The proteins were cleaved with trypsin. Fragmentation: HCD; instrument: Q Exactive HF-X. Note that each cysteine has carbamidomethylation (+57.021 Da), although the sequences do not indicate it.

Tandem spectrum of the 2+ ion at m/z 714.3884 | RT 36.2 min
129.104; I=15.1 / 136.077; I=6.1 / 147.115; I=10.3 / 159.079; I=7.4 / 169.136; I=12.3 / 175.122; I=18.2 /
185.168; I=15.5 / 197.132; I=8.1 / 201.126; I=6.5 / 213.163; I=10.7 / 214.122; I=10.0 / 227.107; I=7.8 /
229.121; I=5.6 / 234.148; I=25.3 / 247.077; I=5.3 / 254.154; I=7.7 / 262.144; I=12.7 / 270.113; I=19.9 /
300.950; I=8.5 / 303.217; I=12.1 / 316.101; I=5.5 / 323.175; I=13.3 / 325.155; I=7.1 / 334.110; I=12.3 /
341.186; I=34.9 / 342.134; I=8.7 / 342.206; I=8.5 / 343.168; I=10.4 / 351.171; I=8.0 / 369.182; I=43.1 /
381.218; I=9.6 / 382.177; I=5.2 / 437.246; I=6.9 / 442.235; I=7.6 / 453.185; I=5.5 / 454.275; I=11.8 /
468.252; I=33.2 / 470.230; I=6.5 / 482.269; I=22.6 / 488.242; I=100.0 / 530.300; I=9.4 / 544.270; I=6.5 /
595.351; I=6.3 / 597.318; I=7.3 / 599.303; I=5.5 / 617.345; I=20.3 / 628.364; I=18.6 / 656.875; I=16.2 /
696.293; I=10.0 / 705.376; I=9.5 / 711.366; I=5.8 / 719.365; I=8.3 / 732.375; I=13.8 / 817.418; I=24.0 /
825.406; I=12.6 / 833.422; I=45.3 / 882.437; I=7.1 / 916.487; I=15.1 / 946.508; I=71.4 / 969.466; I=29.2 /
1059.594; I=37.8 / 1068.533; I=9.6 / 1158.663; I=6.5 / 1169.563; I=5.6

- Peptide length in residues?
  It contains 13 residues.

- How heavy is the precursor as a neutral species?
  The expression (m/z − 1.00728) × 2 evaluates to 1426.762 Da.

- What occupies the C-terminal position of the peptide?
  R, arginine.

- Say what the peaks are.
  * 175.122 = y1
* 303.217 = y2
* 617.345 = y5
* 732.375 = y6
* 833.422 = y7
* 946.508 = y8
* 1059.594 = y9
* 530.300 = y9^2+
* 1158.663 = y10
* 628.364 = y11^2+
* 656.875 = y12^2+
* 270.113 = b3
* 369.182 = b4
* 482.269 = b5
* 595.351 = b6
* 351.171 = b4-H2O
* 341.186 = a4
* 454.275 = a5
* 705.376 = p-H2O^2+
* 254.154 = int. GPV

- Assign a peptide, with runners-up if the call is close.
  #1 DGPVILTDQGEKR (confidence 0.99)

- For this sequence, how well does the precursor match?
  Calc. m/z 714.3781, error +14.4 ppm.

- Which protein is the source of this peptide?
  Methionine aminopeptidase (mapA, A0A2X0QEF2, Brochothrix thermosphacta), residues 243 to 255.

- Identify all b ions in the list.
  b3, b4, b5 and b6.